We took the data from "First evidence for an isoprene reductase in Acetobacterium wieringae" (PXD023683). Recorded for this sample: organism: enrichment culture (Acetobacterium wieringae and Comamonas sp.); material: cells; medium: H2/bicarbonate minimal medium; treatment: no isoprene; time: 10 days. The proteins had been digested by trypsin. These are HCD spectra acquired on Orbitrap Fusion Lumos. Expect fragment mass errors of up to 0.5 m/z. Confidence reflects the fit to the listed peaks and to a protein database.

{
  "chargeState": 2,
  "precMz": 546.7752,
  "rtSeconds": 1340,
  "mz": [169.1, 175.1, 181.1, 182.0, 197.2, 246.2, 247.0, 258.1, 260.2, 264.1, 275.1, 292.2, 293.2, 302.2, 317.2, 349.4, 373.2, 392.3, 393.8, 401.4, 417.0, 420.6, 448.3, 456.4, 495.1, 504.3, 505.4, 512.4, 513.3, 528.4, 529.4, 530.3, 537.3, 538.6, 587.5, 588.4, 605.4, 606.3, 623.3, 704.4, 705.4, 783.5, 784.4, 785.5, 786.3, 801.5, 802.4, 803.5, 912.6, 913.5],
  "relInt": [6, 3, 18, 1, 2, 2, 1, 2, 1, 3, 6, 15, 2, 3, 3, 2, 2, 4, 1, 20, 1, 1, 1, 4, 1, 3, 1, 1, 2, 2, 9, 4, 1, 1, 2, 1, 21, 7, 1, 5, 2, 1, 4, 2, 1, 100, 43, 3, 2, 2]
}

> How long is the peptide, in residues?
9 amino acid residues.

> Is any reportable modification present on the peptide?
None.

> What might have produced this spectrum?
YQPVTSQNR, probability 99%

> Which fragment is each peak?
175.1 y1
264.1 a2
275.1 b2-17
292.2 b2
392.3 y7-18^2
401.4 y7^2
456.4 y8-18^2
504.3 y4
505.4 y4 13C
605.4 y5
606.3 y5 13C
704.4 y6
705.4 y6 13C
784.4 y7-17
785.5 y7-17 13C
801.5 y7
802.4 y7 13C

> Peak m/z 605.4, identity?
Assignment for m/z 605.4: y5, i.e. the last 5 residues (TSQNR), charge 1+.

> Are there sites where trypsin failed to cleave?
Count: 0.

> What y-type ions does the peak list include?
y1, y4, y5, y6 and y7.